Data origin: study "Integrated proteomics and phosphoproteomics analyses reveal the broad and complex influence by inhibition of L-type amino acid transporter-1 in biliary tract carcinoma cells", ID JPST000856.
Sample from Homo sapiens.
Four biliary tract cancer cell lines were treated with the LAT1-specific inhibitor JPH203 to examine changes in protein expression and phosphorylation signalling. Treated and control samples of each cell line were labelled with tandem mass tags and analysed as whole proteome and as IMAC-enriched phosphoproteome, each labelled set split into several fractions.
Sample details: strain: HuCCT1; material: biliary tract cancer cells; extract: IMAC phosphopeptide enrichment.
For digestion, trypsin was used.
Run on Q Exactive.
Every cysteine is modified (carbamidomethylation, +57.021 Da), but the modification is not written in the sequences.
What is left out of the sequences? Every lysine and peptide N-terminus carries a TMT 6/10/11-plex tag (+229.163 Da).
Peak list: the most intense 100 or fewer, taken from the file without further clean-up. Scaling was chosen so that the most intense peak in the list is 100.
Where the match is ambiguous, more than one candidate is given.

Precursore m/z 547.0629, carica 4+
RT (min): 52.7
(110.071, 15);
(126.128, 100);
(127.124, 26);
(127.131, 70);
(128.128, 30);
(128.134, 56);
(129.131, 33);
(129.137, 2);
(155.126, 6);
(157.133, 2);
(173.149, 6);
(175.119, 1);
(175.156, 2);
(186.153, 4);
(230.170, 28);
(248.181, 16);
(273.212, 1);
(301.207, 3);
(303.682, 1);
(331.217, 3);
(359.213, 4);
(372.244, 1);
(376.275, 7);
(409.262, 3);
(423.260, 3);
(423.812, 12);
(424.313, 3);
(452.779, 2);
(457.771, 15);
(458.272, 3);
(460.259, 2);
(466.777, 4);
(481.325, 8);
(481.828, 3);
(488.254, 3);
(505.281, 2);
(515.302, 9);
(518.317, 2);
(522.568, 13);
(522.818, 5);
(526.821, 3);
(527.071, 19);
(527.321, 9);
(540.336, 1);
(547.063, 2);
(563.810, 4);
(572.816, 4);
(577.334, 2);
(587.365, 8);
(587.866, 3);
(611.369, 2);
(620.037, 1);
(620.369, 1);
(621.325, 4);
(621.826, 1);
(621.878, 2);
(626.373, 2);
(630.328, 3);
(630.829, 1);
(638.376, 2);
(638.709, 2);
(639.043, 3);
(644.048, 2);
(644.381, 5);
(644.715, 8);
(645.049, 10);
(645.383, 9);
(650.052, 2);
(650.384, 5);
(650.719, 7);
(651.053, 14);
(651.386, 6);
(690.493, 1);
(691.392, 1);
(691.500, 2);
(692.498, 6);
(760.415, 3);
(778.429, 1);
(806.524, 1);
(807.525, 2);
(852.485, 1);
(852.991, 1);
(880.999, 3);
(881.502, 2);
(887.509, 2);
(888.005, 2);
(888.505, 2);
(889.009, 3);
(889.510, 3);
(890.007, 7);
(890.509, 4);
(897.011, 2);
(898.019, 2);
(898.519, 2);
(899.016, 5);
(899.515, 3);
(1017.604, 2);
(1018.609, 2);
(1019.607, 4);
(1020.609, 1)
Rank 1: EEKS(+79.97)PDDLKK
Certainty: secure, 99%
Calculated mass: 2184.2214 Da | Error: +0.5 ppm | Matched intensity: 62% | Cleavages seen: 7 of 9 | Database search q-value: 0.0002 | From protein: M-phase phosphoprotein 8 (MPHOSPH8, Q99549) | Measured neutral mass: 2184.222 Da | Residues the ladder does not order: P5-D6, L8-K9
Ions assigned: 376.275 (y1), 423.812 (y3²⁺), 481.325 (y4²⁺), 587.365 (y6²⁺), 359.213 (b1), 488.254 (b2), 423.260 (b3²⁺), 621.878 (y7-H3PO4²⁺), 457.771 (b4-H3PO4²⁺), 563.810 (b6-H3PO4²⁺), 621.325 (b7-H3PO4²⁺), 331.217 (a1), 460.259 (a2), 522.568 (precursor-H3PO4⁴⁺), 547.063 (precursor⁴⁺), 230.170 (cleaved tag), 126.128 (reporter ion), 127.124 (reporter ion), 127.131 (reporter ion), 128.128 (reporter ion), 128.134 (reporter ion), 129.131 (reporter ion), 129.137 (reporter ion), 424.313 (y3²⁺ 13C), 458.272 (b4-H3PO4²⁺ 13C), 481.828 (y4²⁺ 13C), 522.818 (precursor-H3PO4⁴⁺ 13C), 587.866 (y6²⁺ 13C), 621.826 (b7-H3PO4²⁺ 13C)